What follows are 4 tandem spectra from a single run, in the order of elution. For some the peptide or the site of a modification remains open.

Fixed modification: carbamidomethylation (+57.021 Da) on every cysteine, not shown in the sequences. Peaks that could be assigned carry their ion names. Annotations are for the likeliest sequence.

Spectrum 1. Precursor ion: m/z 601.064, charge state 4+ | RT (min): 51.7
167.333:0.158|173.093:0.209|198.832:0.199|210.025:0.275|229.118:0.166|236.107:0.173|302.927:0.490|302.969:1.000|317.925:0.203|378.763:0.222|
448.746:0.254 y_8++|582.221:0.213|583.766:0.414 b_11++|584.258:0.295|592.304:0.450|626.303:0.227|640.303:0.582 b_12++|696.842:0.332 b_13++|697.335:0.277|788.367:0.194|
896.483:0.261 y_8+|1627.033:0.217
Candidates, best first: {"SSRGN(+0.98)GHFQGHLLLPGEQIQPK": "tentative, 45%", "SSRGNGHFQ(+0.98)GHLLLPGEQIQPK": "speculative, 5%", "something else": "tentative, 50%"}
Too few site-determining ions to place the modification firmly.

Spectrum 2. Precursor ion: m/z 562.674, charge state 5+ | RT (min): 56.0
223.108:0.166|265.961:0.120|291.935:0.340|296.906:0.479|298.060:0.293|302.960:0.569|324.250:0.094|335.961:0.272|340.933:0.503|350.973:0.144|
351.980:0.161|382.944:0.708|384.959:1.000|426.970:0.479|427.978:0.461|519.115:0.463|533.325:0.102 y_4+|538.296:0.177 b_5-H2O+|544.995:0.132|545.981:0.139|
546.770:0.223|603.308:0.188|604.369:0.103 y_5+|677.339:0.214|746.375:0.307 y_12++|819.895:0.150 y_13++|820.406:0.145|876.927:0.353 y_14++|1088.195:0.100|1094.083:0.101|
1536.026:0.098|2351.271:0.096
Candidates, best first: {"EAVKQYSSYNFFRPDNEEAMKVR at M+1": "tentative, 60%", "something else": "tentative, 40%"}

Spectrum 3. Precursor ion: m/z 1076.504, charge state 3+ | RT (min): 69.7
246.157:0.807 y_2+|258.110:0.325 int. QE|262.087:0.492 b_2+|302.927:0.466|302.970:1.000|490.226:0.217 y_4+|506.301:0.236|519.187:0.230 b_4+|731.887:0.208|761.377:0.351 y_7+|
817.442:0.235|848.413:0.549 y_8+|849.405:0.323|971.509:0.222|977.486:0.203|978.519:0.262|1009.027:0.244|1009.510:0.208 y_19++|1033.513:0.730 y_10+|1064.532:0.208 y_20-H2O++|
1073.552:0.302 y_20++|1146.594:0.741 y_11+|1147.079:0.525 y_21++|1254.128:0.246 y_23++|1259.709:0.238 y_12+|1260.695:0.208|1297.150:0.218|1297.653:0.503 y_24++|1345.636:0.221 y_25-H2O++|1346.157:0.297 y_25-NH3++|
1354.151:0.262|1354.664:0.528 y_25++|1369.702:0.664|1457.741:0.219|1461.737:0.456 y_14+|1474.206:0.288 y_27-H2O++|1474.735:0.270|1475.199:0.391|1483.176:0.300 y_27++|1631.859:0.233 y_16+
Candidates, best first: {"TCQENSDVFQQ(+0.98)EQGISDLLGKSGITEDAR at M+1": "speculative, 35%", "TCQENSDVFQQEQ(+0.98)GISDLLGKSGITEDAR at M+1": "speculative, 30%", "TCQENSDVFQ(+0.98)QEQGISDLLGKSGITEDAR at M+1": "speculative, 20%", "something else": "speculative, 15%"}
Protein's organism: Homo sapiens

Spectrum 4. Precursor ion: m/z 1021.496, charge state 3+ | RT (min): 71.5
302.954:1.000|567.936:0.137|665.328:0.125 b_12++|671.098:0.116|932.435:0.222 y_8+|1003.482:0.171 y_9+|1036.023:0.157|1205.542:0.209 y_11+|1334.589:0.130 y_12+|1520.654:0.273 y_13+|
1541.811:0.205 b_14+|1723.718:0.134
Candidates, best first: {"TAQTILEKEAEDVIWEDSASENQEGLR at M+1": "tentative, 60%", "something else": "tentative, 40%"}

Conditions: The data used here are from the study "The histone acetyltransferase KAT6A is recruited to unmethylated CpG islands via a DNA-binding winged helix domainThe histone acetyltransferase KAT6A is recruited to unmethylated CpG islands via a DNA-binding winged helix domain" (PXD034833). The sample under study is from Homo sapiens. Conditions of this sample: strain: HEK293; material: cells; extract: FLAG immunoprecipitation. The proteins were cleaved with trypsin. Acquisition details: instrument Q Exactive HF, fragmentation HCD.